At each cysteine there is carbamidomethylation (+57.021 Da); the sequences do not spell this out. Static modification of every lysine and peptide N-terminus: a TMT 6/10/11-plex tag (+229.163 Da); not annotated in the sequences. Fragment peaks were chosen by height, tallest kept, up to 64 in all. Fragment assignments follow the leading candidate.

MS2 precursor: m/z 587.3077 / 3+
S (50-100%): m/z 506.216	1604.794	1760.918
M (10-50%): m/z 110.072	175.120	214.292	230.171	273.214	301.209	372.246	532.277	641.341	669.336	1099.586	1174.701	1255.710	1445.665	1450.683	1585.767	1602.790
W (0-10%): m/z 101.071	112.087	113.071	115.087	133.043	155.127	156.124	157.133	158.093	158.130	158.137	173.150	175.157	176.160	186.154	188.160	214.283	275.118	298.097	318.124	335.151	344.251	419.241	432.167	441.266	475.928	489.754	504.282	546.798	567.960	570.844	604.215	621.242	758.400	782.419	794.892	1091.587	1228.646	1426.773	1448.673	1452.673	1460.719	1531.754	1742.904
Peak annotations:
- y1, 175.12
- y2, 335.15
- y4, 506.22
- y5, 621.24
- y6 2+, 489.75
- y7, 1091.59
- y8, 1228.65
- b1, 301.21
- b2, 372.25
- b3, 532.28
- b4, 669.34
- b5, 782.42
- y1-NH3, 158.09
- y2-NH3, 318.12
- y3-NH3, 432.17
- y5-NH3, 604.22
- a1, 273.21
- a2, 344.25
- a3, 504.28
- a4, 641.34
- immonium H, 110.07
- immonium R-NH3, 112.09
- immonium C(cam), 133.04
- cleaved tag, 230.17
Suggested sequence: AACHLKDGNCR
Match confidence: secure
Modified residues: only the fixed ones
Chemical formula: C66[13C]8H124N22[15N]2O21S2
Theoretical neutral mass: 1758.9023 Da
Error: -0.6 ppm
Explained intensity: 44%
Protein match: Mitochondrial import receptor subunit TOM34 (TOMM34, Q15785)
Organism: Homo sapiens
Precursor neutral mass: 1758.901 Da
Order not shown by the fragments: G8-N9

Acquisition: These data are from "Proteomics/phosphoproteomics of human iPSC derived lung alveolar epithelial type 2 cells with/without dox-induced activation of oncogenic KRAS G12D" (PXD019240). This sample is of Homo sapiens origin. The sample: strain: iPSC line with NKX2-1 GFP and SFTPC tdTomato reporters; material: iPSC-derived alveolar epithelial type 2 cells; genotype: doxycycline-inducible KRAS G12D in AAVS1; extract: whole proteome; tmt mix: doxycycline vs vehicle. Digested with trypsin. The measurements were made on Q Exactive HF-X. These are deconvoluted peaks, so an ion of higher charge, the precursor included, can appear at its 1+ m/z.